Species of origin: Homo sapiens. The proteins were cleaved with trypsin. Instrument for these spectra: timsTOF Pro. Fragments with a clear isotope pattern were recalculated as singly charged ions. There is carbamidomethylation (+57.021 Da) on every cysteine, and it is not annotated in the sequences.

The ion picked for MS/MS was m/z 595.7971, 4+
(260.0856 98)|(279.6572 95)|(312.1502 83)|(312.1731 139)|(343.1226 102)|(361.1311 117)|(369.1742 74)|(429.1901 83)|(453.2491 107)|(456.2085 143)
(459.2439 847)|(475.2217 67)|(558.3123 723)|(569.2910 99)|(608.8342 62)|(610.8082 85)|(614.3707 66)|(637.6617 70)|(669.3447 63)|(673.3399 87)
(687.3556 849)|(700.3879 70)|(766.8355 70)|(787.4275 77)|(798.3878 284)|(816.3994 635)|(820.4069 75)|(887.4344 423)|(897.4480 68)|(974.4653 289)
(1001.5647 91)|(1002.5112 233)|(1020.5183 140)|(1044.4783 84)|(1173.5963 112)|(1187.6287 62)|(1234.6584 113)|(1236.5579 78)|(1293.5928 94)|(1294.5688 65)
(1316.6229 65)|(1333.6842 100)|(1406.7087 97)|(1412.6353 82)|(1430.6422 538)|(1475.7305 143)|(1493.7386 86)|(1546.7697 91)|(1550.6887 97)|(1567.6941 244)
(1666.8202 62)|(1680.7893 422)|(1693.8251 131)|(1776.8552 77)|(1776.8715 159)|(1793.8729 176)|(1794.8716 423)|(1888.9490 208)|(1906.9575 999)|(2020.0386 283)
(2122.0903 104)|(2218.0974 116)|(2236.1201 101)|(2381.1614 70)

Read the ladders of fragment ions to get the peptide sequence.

The precursor's neutral mass is 2379.159 Da, given m/z 595.7971 and charge 4+.

y-ion series, C-terminus onward, starting at 19.018 (water plus a proton):
y2 312.1731: +293.1553 = a gap that could be H + R
y3 459.2439: +147.0708 = F
y4 558.3123: +99.0684 = V
y5 687.3556: +129.0433 = E
y6 816.3994: +129.0438 = E
y7 887.4344: +71.0350 = A
y8 974.4653: +87.0309 = S
y10 1236.5579: +262.0926 = a gap that could be D + F, or M + M
y11 1293.5928: +57.0349 = G
y12 1430.6422: +137.0494 = H
y13 1567.6941: +137.0519 = H
y14 1680.7893: +113.0952 = L/I
y15 1793.8729: +113.0836 = L/I
y16 1906.9575: +113.0846 = L/I
y17 2020.0386: +113.0811 = L/I
y19 2236.1201: +216.0815 = a gap that could be D + T, or E + S
Step from the final y ion to the whole peptide (MH+): 144.05 = a gap that could be G + S

b-ion series, N-terminus onward, starting at 1.007 (a proton):
b ion 260.0856: +259.0783 = a gap (residues unknown)
b ion 361.1311: +101.0455 = T
b ion 700.3879: +339.2568 = a gap (residues unknown)
b ion 1406.7087: +706.3208 = a gap (residues unknown)
b ion 1493.7386: +87.0299 = S
b ion 1693.8251: +200.0865 = a gap that could be A + E

Between the cleavages of b 260.0856 and y 2236.1201, by the precursor mass: 115.03 = D

Reading, N- to C-terminus: [gap 144.05]DTLLLLHHG[gap 262.0926]SAEEVF[gap 293.1553] (unresolved stretches are given as masses). L is written for L/I.

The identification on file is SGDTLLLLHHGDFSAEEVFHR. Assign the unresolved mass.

144.05: SG, 144.053 by calculation
262.0926: DF, 262.095 by calculation
293.1553: HR, 293.160 by calculation
Calculated mass 2379.161 Da; observed 2379.159 Da.

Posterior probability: 0.99
Fragment annotation:
m/z 312.1731: y2
m/z 459.2439: y3
m/z 558.3123: y4
m/z 279.6572: y4++
m/z 687.3556: y5
m/z 816.3994: y6
m/z 887.4344: y7
m/z 974.4653: y8
m/z 1236.5579: y10
m/z 1293.5928: y11
m/z 1430.6422: y12
m/z 1567.6941: y13
m/z 1680.7893: y14
m/z 1793.8729: y15
m/z 897.4480: y15++
m/z 1906.9575: y16
m/z 2020.0386: y17
m/z 2236.1201: y19
m/z 260.0856: b3
m/z 361.1311: b4
m/z 700.3879: b7
m/z 1406.7087: b13
m/z 1493.7386: b14
m/z 1693.8251: b16
m/z 669.3447: y5-H2O
m/z 798.3878: y6-H2O
m/z 1412.6353: y12-H2O
m/z 1550.6887: y13-NH3
m/z 1776.8552: y15-NH3
m/z 1888.9490: y16-H2O
m/z 2218.0974: y19-H2O
m/z 343.1226: b4-H2O
m/z 456.2085: b5-H2O
m/z 569.2910: b6-H2O
m/z 1475.7305: b14-H2O
m/z 1546.7697: b15-H2O